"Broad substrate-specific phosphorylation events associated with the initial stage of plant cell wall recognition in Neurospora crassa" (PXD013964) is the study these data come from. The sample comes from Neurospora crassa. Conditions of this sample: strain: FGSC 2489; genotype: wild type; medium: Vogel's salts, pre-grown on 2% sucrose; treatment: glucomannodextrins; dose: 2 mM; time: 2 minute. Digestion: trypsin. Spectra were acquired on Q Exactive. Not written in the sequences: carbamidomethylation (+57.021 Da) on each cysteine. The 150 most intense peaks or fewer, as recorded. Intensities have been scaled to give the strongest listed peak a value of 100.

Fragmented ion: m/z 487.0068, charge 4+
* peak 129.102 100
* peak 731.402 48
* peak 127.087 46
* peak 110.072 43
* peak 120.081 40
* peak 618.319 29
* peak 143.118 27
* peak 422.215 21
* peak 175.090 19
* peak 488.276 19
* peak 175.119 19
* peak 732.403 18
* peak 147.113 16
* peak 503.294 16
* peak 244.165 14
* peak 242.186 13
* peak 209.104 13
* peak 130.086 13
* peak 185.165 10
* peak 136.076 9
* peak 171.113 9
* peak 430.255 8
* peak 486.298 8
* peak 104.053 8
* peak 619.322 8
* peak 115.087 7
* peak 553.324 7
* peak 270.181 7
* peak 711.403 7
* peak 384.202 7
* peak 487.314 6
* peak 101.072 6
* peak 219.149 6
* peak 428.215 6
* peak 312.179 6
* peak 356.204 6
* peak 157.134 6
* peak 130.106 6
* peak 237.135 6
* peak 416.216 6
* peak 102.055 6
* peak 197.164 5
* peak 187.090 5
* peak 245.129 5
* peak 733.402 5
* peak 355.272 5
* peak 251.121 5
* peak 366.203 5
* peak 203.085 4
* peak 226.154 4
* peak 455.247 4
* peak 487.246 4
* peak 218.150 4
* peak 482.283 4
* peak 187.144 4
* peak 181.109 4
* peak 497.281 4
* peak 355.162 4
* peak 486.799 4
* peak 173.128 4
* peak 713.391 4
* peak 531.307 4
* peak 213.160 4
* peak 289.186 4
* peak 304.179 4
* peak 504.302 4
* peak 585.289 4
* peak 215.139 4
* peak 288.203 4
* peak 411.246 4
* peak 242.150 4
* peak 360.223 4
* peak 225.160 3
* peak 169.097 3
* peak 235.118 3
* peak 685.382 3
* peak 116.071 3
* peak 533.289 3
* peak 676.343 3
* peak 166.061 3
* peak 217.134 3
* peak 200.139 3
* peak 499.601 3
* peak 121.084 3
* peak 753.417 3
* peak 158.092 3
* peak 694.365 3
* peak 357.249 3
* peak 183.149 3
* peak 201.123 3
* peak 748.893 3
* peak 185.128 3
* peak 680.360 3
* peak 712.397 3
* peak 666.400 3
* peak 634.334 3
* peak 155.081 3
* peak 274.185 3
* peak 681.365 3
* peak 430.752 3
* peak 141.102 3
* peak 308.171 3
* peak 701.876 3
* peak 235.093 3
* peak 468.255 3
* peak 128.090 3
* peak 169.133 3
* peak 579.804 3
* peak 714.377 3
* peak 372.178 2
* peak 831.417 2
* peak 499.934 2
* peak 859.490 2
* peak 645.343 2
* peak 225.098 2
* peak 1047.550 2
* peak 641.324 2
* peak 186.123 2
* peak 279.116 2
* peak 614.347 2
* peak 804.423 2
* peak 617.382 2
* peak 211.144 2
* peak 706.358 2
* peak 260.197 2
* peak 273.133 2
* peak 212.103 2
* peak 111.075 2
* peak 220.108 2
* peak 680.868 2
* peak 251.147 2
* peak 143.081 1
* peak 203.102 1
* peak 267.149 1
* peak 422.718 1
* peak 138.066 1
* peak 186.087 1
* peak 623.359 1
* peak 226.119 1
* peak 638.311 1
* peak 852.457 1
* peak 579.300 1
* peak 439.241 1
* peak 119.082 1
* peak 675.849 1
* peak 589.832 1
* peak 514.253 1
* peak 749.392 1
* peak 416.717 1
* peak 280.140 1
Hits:
1. AMFVHALQGMKPHHAAAK (confident)
Modified residues: none
Formula: C87H137N27O20S2
Calculated monoisotopic mass: 1943.9975 Da
What each peak is: y(1) at 147.113 | y(2) at 218.150 | y(3) at 289.186 | y(4) at 360.223 | y(5) at 497.281 | y(6) at 634.334 | y(7) at 731.402 | y(7) 2+ at 366.203 | y(8) at 859.490 | y(8) 2+ at 430.255 | y(10) at 1047.550 | y(13) 2+ at 680.360 | y(14) 2+ at 748.893 | y(14) 3+ at 499.601 | b(2) at 203.085 | y(1)-H2O at 129.102 | y(1)-NH3 at 130.086 | y(2)-H2O at 200.139 | y(2)-NH3 at 201.123 | y(7)-NH3 at 714.377 | y(11)-NH3 2+ at 579.804 | a(2) at 175.090 | internal HAA at 280.140 | internal VHA at 308.171 | internal PHH at 372.178 | internal FVH at 384.202 | internal PHHAA at 514.253 | internal PHHAAA at 585.289 | imm Q at 101.072 | imm M at 104.053 | imm H at 110.072 | imm F at 120.081 | imm H iso1 at 111.075 | imm F iso1 at 121.084 | y(1)-H2O iso1 at 130.106 | y(14) 3+ iso1 at 499.934 | y(13) 2+ iso1 at 680.868 | y(13) 2+ iso2 at 681.365 | y(7) iso1 at 732.403 | y(7) iso2 at 733.402 | y(14) 2+ iso1 at 749.392